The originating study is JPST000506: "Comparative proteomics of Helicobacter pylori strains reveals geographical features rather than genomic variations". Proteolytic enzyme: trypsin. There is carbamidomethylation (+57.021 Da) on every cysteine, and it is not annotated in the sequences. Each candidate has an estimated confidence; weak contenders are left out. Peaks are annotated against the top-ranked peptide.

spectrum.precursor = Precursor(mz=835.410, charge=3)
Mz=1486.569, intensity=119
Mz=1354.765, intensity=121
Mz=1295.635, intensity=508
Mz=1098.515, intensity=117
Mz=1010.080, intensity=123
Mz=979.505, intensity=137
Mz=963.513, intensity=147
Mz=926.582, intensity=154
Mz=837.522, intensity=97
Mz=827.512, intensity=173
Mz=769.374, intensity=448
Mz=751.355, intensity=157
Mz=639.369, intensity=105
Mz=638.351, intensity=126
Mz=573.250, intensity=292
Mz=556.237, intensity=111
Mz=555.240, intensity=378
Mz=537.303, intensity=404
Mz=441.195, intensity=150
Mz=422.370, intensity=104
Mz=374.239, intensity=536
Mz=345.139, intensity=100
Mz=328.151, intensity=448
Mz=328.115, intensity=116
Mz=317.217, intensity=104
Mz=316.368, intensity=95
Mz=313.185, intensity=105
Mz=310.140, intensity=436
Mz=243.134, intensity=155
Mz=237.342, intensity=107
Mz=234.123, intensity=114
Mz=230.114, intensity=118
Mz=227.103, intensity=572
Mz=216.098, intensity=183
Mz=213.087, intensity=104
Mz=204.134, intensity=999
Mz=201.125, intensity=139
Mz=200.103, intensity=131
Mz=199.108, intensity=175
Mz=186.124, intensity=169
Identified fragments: y2+ = 204.134 | y3+ = 317.217 | y4+ = 374.239 | y5+ = 537.303 | y6+ = 638.351 | y12+ = 1295.635 | b2+ = 230.114 | b3+ = 345.139 | b5+ = 573.250 | b7+ = 769.374 | y2-H2O+ = 186.124 | b2-NH3+ = 213.087 | b3-NH3+ = 328.115 | b4-NH3+ = 441.195 | b5-H2O+ = 555.240 | b7-H2O+ = 751.355 | int(PE-CO) = 199.108 | int(LS) = 201.125 | int(PE) = 227.103 | int(PET-H2O) = 310.140 | int(PET) = 328.151
Assignment: QTDIDPVPETLSDNNNLTYGIGK
P(correct): 99%
Other possibilities: none
Share of listed intensity explained: 73%
Bond coverage: 10 of 22
Taxon: Helicobacter pylori
Observed mass: 2503.208 Da
Order not shown by the fragments: Q1-T2, I4-D5, P6-V7, P8-L11, S12-L17, G22-K23